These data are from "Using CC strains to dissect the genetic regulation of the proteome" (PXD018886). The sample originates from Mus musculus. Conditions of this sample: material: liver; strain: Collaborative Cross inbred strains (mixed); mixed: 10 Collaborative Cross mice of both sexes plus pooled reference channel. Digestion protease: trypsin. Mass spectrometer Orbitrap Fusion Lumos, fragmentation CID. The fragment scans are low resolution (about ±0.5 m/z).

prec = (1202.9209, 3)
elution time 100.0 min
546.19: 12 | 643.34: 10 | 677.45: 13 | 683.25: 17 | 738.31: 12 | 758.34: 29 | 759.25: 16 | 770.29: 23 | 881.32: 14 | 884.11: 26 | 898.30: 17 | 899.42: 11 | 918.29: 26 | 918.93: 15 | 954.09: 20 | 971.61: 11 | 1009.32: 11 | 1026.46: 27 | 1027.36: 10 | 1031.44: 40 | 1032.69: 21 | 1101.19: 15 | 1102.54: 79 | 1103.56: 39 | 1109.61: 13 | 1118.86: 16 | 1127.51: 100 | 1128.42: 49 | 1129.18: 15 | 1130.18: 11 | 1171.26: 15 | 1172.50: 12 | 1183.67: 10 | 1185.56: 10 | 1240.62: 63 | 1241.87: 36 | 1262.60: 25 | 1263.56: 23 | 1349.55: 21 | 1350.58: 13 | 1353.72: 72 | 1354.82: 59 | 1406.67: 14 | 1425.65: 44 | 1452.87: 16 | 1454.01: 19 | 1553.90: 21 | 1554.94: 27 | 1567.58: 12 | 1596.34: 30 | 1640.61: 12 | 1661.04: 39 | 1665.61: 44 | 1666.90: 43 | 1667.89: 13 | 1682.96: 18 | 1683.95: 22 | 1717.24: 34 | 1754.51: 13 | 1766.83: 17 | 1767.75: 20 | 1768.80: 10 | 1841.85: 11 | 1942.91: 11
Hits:
1. [+229.1629]-VSLNDC[+57.0215]LAC[+57.0215]SGC[+57.0215]VTSAETVLITQQSHEELR	99%
Monoisotopic mass: 3605.7327 Da
Error: +2.3 ppm
Explained intensity: 72%
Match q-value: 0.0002
From protein: Cytosolic iron-sulfur assembly component 3 (Ciao3, Q7TMW6)
Protein's organism: Mus musculus
Neutral mass: 3605.741 Da
Order taken from the database: V1-S2, L3-N4, C6-L7, C12-V13, S15-A16, E27-L29
Ion assignments:
546.19 → y(4)+
643.34 → b(4)+
677.45 → y(11)++
683.25 → y(5)+
758.34 → b(5)+
759.25 → b(5)+ M+1
770.29 → y(6)+
881.32 → y(7)-NH3+
898.30 → y(7)+
899.42 → y(7)+ M+1
918.29 → b(6)+ or b(15)-H2O++
954.09 → b(16)-H2O++
971.61 → y(17)++
1026.46 → y(8)+
1027.36 → y(8)+ M+1
1031.44 → b(7)+
1101.19 → y(19)++
1102.54 → b(8)+
1103.56 → b(8)+ M+1
1127.51 → y(9)+
1128.42 → y(9)+ M+1
1240.62 → y(10)+
1262.60 → b(9)+
1263.56 → b(9)+ M+1
1349.55 → b(10)+
1350.58 → b(10)+ M+1
1353.72 → y(11)+
1354.82 → y(11)+ M+1
1406.67 → b(11)+
1425.65 → y(25)++
1452.87 → y(12)+
1553.90 → y(13)+
1596.34 → y(28)++
1665.61 → b(13)+
1682.96 → y(14)+
1683.95 → y(14)+ M+1
1717.24 → b(29)++
1766.83 → b(14)+
1767.75 → b(14)+ M+1